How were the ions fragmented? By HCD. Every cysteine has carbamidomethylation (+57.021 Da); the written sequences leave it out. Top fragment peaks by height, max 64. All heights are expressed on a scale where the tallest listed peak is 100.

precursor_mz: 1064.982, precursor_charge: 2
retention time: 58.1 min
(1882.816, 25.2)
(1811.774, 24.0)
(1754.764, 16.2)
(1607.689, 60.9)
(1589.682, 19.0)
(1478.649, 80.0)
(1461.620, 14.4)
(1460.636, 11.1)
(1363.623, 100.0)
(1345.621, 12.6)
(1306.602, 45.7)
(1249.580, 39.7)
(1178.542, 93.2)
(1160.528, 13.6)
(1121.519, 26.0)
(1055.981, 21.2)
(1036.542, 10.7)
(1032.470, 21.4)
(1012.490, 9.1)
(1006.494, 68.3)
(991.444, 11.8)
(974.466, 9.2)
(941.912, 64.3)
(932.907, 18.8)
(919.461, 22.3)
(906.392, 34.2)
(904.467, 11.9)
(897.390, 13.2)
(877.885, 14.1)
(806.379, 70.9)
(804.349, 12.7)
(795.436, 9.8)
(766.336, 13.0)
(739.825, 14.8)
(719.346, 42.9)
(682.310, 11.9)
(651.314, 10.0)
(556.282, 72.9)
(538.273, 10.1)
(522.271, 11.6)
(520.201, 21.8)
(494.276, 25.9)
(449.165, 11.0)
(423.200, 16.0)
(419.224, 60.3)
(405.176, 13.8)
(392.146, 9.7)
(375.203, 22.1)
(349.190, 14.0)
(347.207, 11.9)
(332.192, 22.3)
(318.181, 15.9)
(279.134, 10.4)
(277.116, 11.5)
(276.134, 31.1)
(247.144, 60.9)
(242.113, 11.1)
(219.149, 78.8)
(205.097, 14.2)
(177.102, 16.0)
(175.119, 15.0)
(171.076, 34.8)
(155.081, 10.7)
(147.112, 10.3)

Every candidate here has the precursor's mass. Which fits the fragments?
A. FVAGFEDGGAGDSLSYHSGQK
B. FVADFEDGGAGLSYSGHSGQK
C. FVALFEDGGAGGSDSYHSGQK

Best fit: A

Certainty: 99%
Fragment matches: y1 (147.11), y3 (332.19), y4 (419.22), y5 (556.28), y6 (719.35), y7 (806.38), y8 (919.46), y9 (1006.49), y10 (1121.52), y11 (1178.54), y12 (1249.58), y13 (1306.60), y14 (1363.62), y14++ (682.31), y15 (1478.65), y15++ (739.83), y16 (1607.69), y16++ (804.35), y17 (1754.76), y17++ (877.89), y18 (1811.77), y18++ (906.39), y19 (1882.82), y19++ (941.91), y20++ (991.44), b2 (247.14), b3 (318.18), b4 (375.20), b5 (522.27), b6 (651.31), b7 (766.34), y5-H2O (538.27), y11-H2O (1160.53), y14-H2O (1345.62), y15-H2O (1460.64), y15-NH3 (1461.62), y16-H2O (1589.68), y18-H2O++ (897.39), y19-H2O++ (932.91), a2 (219.15), a4 (347.21), a5 (494.28), p-H2O++ (1055.98), int(GF-CO) (177.10), int(GF) (205.10), int(AGF) (276.13), int(FE) (277.12), int(FED) (392.15), int(AGFE) (405.18), int(GFED) (449.17)